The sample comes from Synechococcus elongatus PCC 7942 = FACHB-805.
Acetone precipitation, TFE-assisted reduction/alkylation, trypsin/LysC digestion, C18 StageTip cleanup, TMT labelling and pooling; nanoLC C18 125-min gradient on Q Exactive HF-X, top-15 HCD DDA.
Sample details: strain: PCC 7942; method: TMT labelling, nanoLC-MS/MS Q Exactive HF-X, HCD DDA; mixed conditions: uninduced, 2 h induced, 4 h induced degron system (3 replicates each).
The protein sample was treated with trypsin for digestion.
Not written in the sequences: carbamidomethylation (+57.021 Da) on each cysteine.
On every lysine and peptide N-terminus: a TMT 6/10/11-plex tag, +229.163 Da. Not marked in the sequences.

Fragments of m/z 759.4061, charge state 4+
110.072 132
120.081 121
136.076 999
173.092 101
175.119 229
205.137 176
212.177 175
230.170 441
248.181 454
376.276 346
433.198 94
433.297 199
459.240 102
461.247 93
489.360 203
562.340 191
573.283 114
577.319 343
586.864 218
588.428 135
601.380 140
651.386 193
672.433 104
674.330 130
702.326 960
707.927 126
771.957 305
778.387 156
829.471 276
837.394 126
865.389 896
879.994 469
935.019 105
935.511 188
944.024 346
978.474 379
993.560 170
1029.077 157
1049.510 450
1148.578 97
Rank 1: NDNEYLAVQTDQIEGEREIVIK
Certainty: 99%
Also possible: -
Mods: only the fixed ones | Calculated mass: 3033.6024 Da | Error: -2.4 ppm | Measured neutral mass: 3033.595 Da | Order not fixed by the main ion series: N1-D2, G15-I19
Fragment assignments: y1 (376.276) | y2 (489.360) | y3 (588.428) | y8²⁺ (586.864) | y9²⁺ (651.386) | y10²⁺ (707.927) | y11²⁺ (771.957) | y12²⁺ (829.471) | y13²⁺ (879.994) | y14²⁺ (944.024) | y15²⁺ (993.560) | y16²⁺ (1029.077) | b2 (459.240) | b3 (573.283) | b4 (702.326) | b5 (865.389) | b6 (978.474) | b7 (1049.510) | b8 (1148.578) | y14-H2O²⁺ (935.019) | y14-NH3²⁺ (935.511) | a4 (674.330) | a5 (837.394) | imm. Y (136.076) | tag ion (230.170)